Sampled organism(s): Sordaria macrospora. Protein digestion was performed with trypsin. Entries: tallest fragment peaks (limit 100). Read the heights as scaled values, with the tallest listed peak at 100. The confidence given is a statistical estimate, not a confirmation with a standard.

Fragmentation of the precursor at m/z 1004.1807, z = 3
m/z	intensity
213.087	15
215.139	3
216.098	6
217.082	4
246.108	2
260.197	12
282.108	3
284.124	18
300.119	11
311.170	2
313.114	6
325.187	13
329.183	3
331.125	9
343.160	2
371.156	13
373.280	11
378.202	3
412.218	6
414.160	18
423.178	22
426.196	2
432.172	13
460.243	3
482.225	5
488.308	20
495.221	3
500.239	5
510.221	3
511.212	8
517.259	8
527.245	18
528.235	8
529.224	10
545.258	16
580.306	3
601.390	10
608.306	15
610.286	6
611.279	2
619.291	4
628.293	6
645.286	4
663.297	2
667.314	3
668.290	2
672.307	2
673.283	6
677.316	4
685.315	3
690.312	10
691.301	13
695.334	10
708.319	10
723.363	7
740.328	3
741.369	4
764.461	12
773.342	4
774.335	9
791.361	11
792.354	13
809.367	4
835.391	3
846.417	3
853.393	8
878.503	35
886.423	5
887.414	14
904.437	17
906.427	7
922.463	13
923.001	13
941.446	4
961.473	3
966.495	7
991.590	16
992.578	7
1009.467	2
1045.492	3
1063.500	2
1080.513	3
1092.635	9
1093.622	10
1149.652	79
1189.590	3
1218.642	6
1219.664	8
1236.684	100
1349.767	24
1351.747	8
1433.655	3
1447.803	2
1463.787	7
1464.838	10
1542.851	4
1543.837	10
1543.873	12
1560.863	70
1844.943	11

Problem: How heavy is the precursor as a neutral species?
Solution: The expression (m/z − 1.00728) × 3 evaluates to 3009.520 Da.

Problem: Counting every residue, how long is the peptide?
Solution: Residues: 28.

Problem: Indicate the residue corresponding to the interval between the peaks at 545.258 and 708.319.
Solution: The separation is 163.061, consistent with tyrosine (Y) at residue mass 163.063.

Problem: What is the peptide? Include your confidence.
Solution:
1. TDNTLYTISASPDAPNLSGTINYLDLLK | 0.99

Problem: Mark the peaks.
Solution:
| m/z | ion |
|---|---|
| 213.087 | int(PD) |
| 215.139 | int(TL) |
| 216.098 | int(NT) |
| 217.082 | b2 |
| 246.108 | int(SAS) |
| 260.197 | y2 |
| 282.108 | int(SPD-H2O) |
| 284.124 | int(PDA) |
| 300.119 | int(SPD) |
| 311.170 | int(NTL-H2O) |
| 313.114 | b3-H2O |
| 325.187 | int(PNL) |
| 329.183 | int(NTL) |
| 331.125 | b3 |
| 343.160 | int(SASP) |
| 371.156 | int(ASPD) |
| 373.280 | y3 |
| 378.202 | int(TLY) |
| 412.218 | int(PNLS) |
| 414.160 | b4-H2O |
| 432.172 | b4 |
| 488.308 | y4 |
| 495.221 | int(PDAPN) |
| 517.259 | a5 |
| 527.245 | b5-H2O |
| 528.235 | b5-NH3 |
| 545.258 | b5 |
| 601.390 | y5 |
| 608.306 | int(PDAPNL) |
| 690.312 | b6-H2O |
| 691.301 | b6-NH3 |
| 708.319 | b6 |
| 764.461 | y6 |
| 791.361 | b7-H2O |
| 792.354 | b7-NH3 |
| 809.367 | b7 |
| 878.503 | y7 |
| 904.437 | b8-H2O |
| 922.463 | b8 |
| 991.590 | y8 |
| 1009.467 | b9 |
| 1063.500 | b10-NH3 |
| 1080.513 | b10 |
| 1092.635 | y9 |
| 1149.652 | y10 |
| 1219.664 | y11-NH3 |
| 1236.684 | y11 |
| 1349.767 | y12 |
| 1433.655 | b14-NH3 |
| 1463.787 | y13 |
| 1542.851 | y14-H2O |
| 1543.837 | y14-NH3 |
| 1560.863 | y14 |